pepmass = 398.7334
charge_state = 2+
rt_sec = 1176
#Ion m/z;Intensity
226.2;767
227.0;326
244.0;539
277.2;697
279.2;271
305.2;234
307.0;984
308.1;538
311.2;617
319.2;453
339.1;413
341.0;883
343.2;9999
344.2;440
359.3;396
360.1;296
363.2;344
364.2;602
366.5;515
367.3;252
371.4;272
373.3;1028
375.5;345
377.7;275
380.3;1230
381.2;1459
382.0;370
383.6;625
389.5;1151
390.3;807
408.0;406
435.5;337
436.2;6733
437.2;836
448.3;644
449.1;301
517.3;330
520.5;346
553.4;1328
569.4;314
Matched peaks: 244.0 (b2), 341.0 (b3), 343.2 (y3), 389.5 (precursor-H2O++), 436.2 (b4-H2O), 553.4 (y5)
Best hit: ENPIPVK
Est. probability: 65%

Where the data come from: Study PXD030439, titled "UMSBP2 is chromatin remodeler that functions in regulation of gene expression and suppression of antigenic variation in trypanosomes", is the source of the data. This sample is of Trypanosoma brucei origin. The sample: material: cell lysate; treatment: affinity pull-down with TbUMSBP2 bait; extract: high-salt eluate, SDS-PAGE gel band, tryptic digest. Proteolysis: trypsin. Tandem mass spectra were obtained on LTQ Orbitrap by means of CID fragmentation. Fragment tolerance: 0.5 m/z.